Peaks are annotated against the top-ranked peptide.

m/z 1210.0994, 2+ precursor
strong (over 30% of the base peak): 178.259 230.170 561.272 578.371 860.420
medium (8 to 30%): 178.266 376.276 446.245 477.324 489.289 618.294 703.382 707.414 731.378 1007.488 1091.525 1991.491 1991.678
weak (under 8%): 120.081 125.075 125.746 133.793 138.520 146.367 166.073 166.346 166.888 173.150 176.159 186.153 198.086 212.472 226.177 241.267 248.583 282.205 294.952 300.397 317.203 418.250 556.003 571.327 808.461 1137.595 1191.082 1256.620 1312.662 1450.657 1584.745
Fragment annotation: y1 (376.276), y2 (477.324), y3 (578.371), y4 (707.414), y5 (808.461), y9 (1137.595), b1 (317.203), b2 (446.245), b3 (561.272), b4 (618.294), b5 (731.378), b6 (860.420), b7 (1007.488), a2 (418.250), a5 (703.382), Imm-F (120.081), intact tag (230.170)
Top candidate: [TMT6plex]-SEN[Deamidated]GLEFTSSGSANTETTK[TMT6plex]
Reliability: 99%
Other possibilities: none
Calculated monoisotopic mass: 2418.1804 Da; Error: +1.6 ppm; Share of listed intensity explained: 58%; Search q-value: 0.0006; Precursor neutral mass: 2418.184 Da; Order not shown by the fragments: T8-S10, G11-N14

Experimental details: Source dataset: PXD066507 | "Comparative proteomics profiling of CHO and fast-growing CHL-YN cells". The sample comes from Cricetulus griseus. Sample conditions: tmt channels: CHO-K1-IgG cells, CHL-YN-IgG cells, lung tissue (triplicates); fraction: 23. Proteolytic enzyme: trypsin. Fragmentation by HCD; spectra measured on Orbitrap Fusion Lumos.